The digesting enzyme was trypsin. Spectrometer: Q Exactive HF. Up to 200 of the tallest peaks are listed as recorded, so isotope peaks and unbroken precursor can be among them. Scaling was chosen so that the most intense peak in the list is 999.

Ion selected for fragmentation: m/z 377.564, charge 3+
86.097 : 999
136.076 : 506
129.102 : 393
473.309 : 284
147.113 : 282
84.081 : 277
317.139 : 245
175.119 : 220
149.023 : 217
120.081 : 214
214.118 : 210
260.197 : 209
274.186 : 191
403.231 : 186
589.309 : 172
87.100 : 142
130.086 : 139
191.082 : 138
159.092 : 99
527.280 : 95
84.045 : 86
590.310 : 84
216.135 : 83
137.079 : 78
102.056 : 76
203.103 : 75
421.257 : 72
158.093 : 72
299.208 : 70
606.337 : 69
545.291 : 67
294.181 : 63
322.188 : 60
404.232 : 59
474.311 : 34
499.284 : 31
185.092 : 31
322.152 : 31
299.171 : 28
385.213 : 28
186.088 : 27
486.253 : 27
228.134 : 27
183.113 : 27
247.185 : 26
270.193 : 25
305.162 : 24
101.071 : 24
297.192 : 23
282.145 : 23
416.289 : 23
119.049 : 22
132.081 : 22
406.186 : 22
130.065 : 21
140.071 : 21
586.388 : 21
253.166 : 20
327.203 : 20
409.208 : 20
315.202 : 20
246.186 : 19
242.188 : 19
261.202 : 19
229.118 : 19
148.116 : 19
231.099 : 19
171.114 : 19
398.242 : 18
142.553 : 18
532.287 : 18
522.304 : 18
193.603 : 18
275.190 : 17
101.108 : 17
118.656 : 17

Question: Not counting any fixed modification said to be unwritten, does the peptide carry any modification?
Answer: The answer is no.

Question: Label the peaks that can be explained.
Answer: 147.113 is y1; 260.197 is y2; 416.289 is y4; 473.309 is y5; 586.388 is y6; 216.135 is b2; 315.202 is b3; 545.291 is b5; 129.102 is y1-18; 130.086 is y1-17; 242.188 is y2-18; 297.192 is b3-18; 527.280 is b5-18; 214.118 is GGV internal; 228.134 is LGG internal; 327.203 is LGGV internal; 84.045 is immonium E-18; 84.081 is immonium K-17; 86.097 is immonium L/I; 101.108 is immonium K; 102.056 is immonium E; 87.100 is immonium L/I isotope; 148.116 is y1 isotope; 261.202 is y2 isotope; 474.311 is y5 isotope

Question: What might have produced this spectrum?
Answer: SKVETLGGVLK (near certain, 99%)

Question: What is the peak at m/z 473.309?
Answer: It is y5 at m/z 473.309: the last 5 residues (GGVLK), charge 1+.

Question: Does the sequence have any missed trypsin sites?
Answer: 1 missed: after K2.